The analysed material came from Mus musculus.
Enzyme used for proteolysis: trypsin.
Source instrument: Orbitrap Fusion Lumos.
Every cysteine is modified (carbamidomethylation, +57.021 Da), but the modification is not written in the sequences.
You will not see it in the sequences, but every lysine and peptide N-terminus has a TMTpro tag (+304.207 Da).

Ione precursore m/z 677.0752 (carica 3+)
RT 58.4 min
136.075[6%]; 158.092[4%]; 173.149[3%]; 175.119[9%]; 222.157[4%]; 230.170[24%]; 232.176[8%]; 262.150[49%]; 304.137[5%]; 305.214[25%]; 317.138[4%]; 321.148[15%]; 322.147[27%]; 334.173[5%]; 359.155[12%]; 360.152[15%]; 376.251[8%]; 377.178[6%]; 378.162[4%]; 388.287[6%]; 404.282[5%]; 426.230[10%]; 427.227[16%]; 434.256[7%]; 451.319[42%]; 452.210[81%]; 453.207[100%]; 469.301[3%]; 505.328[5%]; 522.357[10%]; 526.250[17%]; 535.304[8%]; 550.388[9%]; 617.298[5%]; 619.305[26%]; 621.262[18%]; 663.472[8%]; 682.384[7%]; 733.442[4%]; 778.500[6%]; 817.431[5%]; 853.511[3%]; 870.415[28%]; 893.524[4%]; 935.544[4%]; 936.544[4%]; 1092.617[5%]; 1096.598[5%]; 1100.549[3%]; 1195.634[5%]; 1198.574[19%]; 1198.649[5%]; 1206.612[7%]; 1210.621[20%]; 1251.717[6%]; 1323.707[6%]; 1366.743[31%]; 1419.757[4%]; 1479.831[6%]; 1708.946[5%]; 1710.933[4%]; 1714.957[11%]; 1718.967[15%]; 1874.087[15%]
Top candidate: AKEAQDDLVK 0.99
Formula: C71[13C]21H156N16[15N]6O27
Theoretical neutral mass: 2028.2037 Da
Error: +0.0 ppm
Backbone bonds with an ion: 7 of 9
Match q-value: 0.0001
From protein: Ezrin (Ezr, P26040)
Residues: 449-458
Order not fixed by the main ion series: K2-E3, A4-Q5
Interpreted peaks: 451.32 y1+, 550.39 y2+, 663.47 y3+, 778.50 y4+, 893.52 y5+, 1092.62 y7+, 376.25 b1+, 469.30 b3++, 1251.72 b6+, 1366.74 b7+, 1479.83 b8+, 305.21 intact tag